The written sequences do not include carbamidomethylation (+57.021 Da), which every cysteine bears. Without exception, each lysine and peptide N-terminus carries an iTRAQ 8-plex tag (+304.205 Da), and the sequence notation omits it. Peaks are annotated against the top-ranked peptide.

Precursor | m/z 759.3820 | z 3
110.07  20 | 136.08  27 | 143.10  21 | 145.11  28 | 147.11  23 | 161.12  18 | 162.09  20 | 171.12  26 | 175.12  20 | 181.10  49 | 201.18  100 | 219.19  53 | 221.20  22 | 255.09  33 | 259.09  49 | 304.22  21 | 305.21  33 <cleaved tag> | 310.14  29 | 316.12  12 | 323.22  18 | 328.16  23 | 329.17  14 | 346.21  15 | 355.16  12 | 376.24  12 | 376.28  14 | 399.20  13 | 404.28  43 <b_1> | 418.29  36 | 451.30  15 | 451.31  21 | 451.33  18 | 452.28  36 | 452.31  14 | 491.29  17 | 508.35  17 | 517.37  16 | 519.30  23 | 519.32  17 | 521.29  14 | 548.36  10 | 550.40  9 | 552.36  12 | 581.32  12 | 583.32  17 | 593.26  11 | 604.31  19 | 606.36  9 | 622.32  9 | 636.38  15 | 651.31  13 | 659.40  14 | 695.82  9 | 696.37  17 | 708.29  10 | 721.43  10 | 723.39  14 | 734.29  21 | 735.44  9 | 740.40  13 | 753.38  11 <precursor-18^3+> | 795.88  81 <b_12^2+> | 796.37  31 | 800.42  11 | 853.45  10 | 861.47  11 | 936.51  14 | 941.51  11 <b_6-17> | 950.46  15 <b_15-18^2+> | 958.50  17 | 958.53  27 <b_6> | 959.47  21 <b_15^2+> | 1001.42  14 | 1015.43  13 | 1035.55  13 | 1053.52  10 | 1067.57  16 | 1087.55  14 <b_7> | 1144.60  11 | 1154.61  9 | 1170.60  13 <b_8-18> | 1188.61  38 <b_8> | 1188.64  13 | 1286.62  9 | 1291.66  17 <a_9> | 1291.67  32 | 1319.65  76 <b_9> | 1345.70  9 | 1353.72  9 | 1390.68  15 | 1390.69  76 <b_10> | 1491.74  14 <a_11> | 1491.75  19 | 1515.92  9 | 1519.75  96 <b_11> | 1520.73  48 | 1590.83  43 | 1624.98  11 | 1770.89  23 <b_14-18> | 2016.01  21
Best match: VDRPADETMAEAPTEVIGA, probability 99%
Modifications: only the fixed ones | Theoretical neutral mass: 2275.1309 Da | Mass error: -2.9 ppm | Intensity explained: 27% | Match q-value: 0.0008 | Stretches of unproven order: D2-D6, P13-E15, V16-A19

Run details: Source organism: Arachis hypogaea. Experimental condition: run type: fraction series; material: shell; extract: high-pH reversed-phase peptide fraction; itraq channels: mixed treatment conditions. Digestion: trypsin. Acquired on TripleTOF 5600.